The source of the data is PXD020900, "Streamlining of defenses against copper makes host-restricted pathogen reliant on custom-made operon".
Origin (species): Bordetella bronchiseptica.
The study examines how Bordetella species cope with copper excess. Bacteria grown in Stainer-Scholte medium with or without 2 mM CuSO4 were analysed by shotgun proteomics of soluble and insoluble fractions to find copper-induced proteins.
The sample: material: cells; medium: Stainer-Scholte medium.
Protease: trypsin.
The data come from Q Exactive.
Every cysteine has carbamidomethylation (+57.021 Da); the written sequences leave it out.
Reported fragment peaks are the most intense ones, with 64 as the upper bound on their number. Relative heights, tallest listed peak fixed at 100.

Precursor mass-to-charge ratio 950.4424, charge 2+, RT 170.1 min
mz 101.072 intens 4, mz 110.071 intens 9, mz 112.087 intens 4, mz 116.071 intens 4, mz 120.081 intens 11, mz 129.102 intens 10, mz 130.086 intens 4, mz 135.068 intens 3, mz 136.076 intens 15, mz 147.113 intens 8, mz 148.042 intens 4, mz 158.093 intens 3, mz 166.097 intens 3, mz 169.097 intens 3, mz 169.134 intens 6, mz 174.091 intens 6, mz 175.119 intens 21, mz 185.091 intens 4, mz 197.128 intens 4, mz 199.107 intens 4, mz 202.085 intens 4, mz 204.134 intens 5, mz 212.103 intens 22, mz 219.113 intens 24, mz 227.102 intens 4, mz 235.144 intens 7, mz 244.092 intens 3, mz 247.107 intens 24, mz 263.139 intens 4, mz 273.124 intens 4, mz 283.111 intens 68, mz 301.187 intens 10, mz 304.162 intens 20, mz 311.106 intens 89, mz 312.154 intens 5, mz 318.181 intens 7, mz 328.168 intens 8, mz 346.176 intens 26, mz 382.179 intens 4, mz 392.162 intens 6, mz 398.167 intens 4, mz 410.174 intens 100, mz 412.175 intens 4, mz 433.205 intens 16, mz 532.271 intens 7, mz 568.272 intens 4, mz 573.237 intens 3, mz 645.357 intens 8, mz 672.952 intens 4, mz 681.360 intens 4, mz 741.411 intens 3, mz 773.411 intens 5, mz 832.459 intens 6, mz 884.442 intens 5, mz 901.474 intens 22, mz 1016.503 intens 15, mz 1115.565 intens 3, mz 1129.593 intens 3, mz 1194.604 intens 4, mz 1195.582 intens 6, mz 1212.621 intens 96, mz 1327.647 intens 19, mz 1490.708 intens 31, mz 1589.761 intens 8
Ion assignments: y1 +R 175.119 | y2 +E 304.162 | y3 +E 433.205 | y4 +V 532.271 | y5 +L 645.357 | y6 +Q 773.411 | y7 +Q 901.474 | y8 +D 1016.503 | y9 +V 1115.565 | y10 +P 1212.621 | y11 +D 1327.647 | y12 +Y 1490.708 | b2 +M[Oxidation]Y 311.106 | b3 +V 410.174 | b4 +Y 573.237 | y1-NH3 158.093 | y7-NH3 884.442 | y10-H2O 1194.604 | y10-NH3 1195.582 | b2-CH4SO 247.107 | b3-CH4SO 346.176 | b3-H2O 392.162 | a2 283.111 | a3 382.179 | PV-CO internal 169.134 | PV internal 197.128 | YV-CO internal 235.144 | DQ internal 244.092 | YV internal 263.139 | DPV internal 312.154 | PVDQQ internal 568.272 | PVDQQL internal 681.360 | immonium Q 101.072 | immonium R-NH3 112.087 | immonium Y 136.076
Peptide matches: {"M[Oxidation]YVYDPVDQQLVEER": 0.99}
Precursor error: -0.9 ppm | Intensity explained: 78% | Cleavages seen: 13 of 14 | Taxon: Bordetella bronchiseptica | Measured neutral mass: 1898.870 Da